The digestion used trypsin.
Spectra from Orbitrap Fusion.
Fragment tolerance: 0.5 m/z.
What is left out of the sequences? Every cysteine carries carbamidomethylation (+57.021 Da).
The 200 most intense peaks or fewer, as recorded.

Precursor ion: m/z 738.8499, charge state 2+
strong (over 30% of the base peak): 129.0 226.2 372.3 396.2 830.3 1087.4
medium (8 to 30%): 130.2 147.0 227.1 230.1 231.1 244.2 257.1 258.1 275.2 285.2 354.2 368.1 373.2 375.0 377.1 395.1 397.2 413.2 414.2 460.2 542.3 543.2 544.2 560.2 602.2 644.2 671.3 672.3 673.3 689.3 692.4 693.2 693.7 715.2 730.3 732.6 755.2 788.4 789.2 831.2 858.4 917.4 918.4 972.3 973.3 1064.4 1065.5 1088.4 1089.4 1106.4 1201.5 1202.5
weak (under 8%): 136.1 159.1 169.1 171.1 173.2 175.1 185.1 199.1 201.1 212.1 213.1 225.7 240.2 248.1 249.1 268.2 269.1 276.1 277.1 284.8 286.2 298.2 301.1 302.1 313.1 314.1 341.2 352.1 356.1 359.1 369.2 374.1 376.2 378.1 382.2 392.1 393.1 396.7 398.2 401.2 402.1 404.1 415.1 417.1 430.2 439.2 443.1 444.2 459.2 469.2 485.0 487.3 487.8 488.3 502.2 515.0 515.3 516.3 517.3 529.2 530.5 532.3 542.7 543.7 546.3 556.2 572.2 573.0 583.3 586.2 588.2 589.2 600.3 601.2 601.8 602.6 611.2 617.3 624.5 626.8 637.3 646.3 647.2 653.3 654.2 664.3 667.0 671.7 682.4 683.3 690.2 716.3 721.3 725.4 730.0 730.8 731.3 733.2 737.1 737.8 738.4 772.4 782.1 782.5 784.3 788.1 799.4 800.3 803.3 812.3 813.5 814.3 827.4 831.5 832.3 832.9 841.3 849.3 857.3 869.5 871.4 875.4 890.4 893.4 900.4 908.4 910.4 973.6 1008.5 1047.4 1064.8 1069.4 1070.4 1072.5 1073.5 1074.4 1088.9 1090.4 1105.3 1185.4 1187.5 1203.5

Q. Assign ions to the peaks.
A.
372.3: y3
396.2: b3-17
129.0: y1-18
1087.4: b8-18
413.2: b3
672.3: b5-17
1064.4: y8
275.2: y2
543.2: b4-17
395.1: b3-18
147.0: y1
373.2: y3 iso1
671.3: b5-18
258.1: b2-18 or y2-17
257.1: y2-18
917.4: y7
1201.5: y9
560.2: b4
542.3: b4-18
788.4: y6
354.2: y3-18
858.4: b6-17
673.3: b5-17 iso1
972.3: b7-18
689.3: b5
602.2: y5
487.3: y4
248.1: a2
159.1: imm W
875.4: b6
469.2: y4-18
690.2: b5 iso1
1105.3: b8
532.3: a4

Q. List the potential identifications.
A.
- QFHFEWDDPKK [99%]

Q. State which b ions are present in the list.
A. b3, b4, b5, b6 and b8.